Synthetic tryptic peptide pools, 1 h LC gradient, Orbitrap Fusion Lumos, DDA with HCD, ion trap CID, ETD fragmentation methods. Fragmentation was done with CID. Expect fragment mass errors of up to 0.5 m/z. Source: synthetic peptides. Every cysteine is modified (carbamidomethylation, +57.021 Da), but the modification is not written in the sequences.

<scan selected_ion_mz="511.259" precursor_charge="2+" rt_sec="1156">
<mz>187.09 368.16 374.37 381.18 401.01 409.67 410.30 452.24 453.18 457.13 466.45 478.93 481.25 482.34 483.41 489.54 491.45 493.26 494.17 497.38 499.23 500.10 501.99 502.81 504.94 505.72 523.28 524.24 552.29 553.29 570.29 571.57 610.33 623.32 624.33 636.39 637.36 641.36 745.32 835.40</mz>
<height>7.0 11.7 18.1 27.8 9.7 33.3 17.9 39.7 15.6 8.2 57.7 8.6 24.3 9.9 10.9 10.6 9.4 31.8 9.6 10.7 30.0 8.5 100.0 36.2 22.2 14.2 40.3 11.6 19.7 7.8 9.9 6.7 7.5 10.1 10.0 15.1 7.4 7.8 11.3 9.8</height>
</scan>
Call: EANALAAGHPA [0.99]
Calculated mass: 1020.4989 Da; Bonds covered: 5 of 10; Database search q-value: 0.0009; Cleavage: one end was not made by the enzyme; Order taken from the database: E1-A4, G8-H9, P10-A11
Matched peaks: y2+ = 187.09, y4+ = 381.18, y5+ = 452.24, y6+ = 523.28, y7+ = 636.39, b5+ = 499.23, b6+ = 570.29, b7+ = 641.36, b9+ = 835.40, b4-H2O+ = 368.16, b5-H2O+ = 481.25, b6-H2O+ = 552.29, b7-H2O+ = 623.32, parent-H2O++ = 501.99, y5+ 13C = 453.18, b5-H2O+ 13C = 482.34, b5+ 13C = 500.10, y6+ 13C = 524.24, y7+ 13C = 637.36